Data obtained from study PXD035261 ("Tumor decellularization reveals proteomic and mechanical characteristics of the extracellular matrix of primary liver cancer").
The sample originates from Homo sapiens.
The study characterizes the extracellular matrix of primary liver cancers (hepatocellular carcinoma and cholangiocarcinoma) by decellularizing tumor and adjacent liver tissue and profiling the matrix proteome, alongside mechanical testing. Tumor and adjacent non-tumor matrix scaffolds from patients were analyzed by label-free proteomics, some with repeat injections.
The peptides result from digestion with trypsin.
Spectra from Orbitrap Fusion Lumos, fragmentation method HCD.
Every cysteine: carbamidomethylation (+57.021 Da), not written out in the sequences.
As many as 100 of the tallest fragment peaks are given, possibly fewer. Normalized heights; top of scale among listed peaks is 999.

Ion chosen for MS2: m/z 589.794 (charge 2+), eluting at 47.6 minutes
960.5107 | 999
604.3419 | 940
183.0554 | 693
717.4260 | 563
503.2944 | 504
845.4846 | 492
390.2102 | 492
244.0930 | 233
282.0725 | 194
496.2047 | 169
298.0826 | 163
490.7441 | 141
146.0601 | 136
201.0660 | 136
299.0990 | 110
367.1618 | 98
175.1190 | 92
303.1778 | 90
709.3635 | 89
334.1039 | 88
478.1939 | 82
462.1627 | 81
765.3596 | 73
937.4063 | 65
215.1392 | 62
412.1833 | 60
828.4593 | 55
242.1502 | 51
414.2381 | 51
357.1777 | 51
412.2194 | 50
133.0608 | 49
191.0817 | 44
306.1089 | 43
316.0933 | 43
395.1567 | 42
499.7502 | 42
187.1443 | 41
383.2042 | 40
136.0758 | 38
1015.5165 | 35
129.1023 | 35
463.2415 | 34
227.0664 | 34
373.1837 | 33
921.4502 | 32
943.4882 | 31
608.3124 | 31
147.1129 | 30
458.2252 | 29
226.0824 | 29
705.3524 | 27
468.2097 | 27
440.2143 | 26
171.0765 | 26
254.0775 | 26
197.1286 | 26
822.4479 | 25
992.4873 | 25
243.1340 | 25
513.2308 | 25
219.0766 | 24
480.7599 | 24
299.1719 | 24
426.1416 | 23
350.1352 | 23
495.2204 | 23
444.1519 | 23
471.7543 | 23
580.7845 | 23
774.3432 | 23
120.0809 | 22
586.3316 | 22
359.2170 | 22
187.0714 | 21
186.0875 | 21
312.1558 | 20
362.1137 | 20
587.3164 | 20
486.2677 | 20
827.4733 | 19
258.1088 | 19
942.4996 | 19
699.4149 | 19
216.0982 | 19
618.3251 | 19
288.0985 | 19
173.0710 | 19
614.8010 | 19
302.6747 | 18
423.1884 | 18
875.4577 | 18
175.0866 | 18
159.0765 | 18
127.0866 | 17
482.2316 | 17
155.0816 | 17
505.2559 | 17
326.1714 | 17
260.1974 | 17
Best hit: W[Dioxidation]DQLTLSQR (0.90)
Elemental formula: C50H79N15O18 | Calculated monoisotopic mass: 1177.5728 Da | Intensity explained: 61% | From protein: Metalloproteinase inhibitor 3 (TIMP3, P35625) | Stretches of unproven order: none
Explained peaks:
mz,ion
175.1190,y(1)
187.1443,internal LT-28
191.0817,a(1)
197.1286,internal LT-18
215.1392,internal LT
216.0982,internal SQ
242.1502,internal QL
244.0930,internal DQ
302.6747,y(5)(2+)
303.1778,y(2)
306.1089,a(2)
316.0933,b(2)-18
334.1039,b(2)
357.1777,internal DQL
359.2170,y(6)(2+)
373.1837,y(3)-17
390.2102,y(3)
414.2381,y(7)-18(2+)
444.1519,b(3)-18
458.2252,internal DQLT
462.1627,b(3)
471.7543,y(8)-18(2+)
480.7599,y(8)(2+)
486.2677,y(4)-17
503.2944,y(4)
580.7845,parent-18(2+)
586.3316,y(5)-18
587.3164,y(5)-17
604.3419,y(5)
699.4149,y(6)-18
717.4260,y(6)
827.4733,y(7)-18
828.4593,y(7)-17
845.4846,y(7)
942.4996,y(8)-18
943.4882,y(8)-17
960.5107,y(8)